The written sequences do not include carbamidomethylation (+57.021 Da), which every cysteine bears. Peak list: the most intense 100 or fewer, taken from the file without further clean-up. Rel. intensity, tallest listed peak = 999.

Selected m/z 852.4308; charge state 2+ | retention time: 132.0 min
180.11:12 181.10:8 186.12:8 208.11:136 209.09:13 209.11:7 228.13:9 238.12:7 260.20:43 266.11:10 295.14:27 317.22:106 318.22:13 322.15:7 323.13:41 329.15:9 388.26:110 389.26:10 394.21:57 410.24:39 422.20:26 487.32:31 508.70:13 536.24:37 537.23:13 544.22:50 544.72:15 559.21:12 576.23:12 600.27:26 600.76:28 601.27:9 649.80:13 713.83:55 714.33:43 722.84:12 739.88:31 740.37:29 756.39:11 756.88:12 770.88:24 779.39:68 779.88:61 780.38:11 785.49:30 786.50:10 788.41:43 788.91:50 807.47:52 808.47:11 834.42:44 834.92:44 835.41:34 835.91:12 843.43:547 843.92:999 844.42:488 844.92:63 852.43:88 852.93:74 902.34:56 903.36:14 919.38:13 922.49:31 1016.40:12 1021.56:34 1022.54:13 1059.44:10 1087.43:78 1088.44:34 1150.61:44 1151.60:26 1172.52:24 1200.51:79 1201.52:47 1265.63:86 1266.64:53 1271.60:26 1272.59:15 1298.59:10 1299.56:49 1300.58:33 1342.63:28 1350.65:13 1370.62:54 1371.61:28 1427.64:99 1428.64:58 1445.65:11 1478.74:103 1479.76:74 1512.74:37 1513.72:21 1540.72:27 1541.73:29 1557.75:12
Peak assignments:
  208.11 b_2-H2O
  209.09 b_2-NH3
  209.11 b_2-H2O M+1
  228.13 int VAG
  260.20 y_2
  266.11 b_3-NH3
  317.22 y_3
  318.22 y_3 M+1
  322.15 b_4-H2O
  323.13 b_4-NH3
  329.15 int GGVD
  388.26 y_4
  389.26 y_4 M+1
  422.20 b_5-NH3
  487.32 y_5
  536.24 b_6-H2O
  537.23 b_6-NH3
  739.88 y_15^2
  740.37 y_15^2 M+1
  785.49 y_8
  788.41 y_16^2
  788.91 y_16^2 M+1
  843.43 precursor-H2O^2
  843.92 precursor-NH3^2
  844.42 precursor-NH3^2 M+1
  844.92 precursor-NH3^2 M+2
  852.43 precursor^2
  852.93 precursor^2 M+1
  902.34 b_9-NH3
  919.38 b_9
  922.49 y_9
  1016.40 b_10-NH3
  1021.56 y_10
  1087.43 b_11-NH3
  1088.44 b_11-NH3 M+1
  1150.61 y_11
  1200.51 b_12-NH3
  1201.52 b_12-NH3 M+1
  1265.63 y_12
  1266.64 y_12 M+1
  1298.59 b_13-H2O
  1370.62 b_14-NH3
  1427.64 b_15-NH3
  1428.64 b_15-NH3 M+1
  1478.74 y_15
  1540.72 b_16-NH3
  1541.73 b_16-NH3 M+1
  1557.75 b_16
Match: QPGGVDEVDNALVAGIK, carrying a sodium ion in place of a proton (+21.982 Da) at an undetermined site
Match confidence: 0.90
Observed mass: 1702.847 Da

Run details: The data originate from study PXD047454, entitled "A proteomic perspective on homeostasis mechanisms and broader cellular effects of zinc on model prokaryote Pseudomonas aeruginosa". Sample species: Pseudomonas aeruginosa PAO1. Sample conditions: material: cells; medium: M9 minimal medium; time: 16 h (mid-log phase). The protein sample was treated with trypsin for digestion. Acquisition was done on Q Exactive.